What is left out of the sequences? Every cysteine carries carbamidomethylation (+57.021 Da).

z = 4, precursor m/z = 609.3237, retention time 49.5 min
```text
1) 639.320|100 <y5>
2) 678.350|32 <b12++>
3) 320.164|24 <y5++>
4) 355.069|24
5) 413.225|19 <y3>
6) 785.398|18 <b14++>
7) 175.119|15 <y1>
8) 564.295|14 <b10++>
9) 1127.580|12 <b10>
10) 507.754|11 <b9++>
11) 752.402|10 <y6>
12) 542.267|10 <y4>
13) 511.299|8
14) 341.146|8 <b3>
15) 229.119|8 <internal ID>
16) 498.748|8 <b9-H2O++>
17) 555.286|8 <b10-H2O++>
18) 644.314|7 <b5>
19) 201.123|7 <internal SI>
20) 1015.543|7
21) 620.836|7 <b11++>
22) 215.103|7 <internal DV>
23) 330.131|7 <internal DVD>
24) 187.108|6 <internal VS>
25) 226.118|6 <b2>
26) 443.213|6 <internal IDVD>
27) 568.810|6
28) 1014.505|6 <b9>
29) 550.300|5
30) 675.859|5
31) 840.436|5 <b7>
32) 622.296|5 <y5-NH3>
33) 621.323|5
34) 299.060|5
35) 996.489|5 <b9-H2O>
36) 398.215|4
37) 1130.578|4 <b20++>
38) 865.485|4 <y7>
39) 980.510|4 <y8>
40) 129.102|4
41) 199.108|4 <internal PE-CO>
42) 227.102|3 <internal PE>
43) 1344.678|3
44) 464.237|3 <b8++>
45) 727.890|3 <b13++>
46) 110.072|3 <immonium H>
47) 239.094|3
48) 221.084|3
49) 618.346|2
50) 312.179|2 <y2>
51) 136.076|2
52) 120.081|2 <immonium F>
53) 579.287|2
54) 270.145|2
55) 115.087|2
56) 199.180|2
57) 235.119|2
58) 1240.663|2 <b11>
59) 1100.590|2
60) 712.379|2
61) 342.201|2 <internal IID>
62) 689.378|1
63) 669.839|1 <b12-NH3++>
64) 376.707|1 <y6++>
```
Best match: PQDFRPVSSIIDVDILPETHR, very strong, 99%
Modifications: none
Formula: C108H172N30O34
Error: +0.2 ppm
Explained intensity: 81%
Protein: Partitioning defective 6 homolog beta (PARD6B, Q9BYG5)
Taxon: Homo sapiens
Measured neutral mass: 2433.266 Da
Residues the ladder does not order: P1-Q2, F4-R5, P6-V7

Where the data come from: Taxon: Homo sapiens. Fragmentation was carried out by HCD.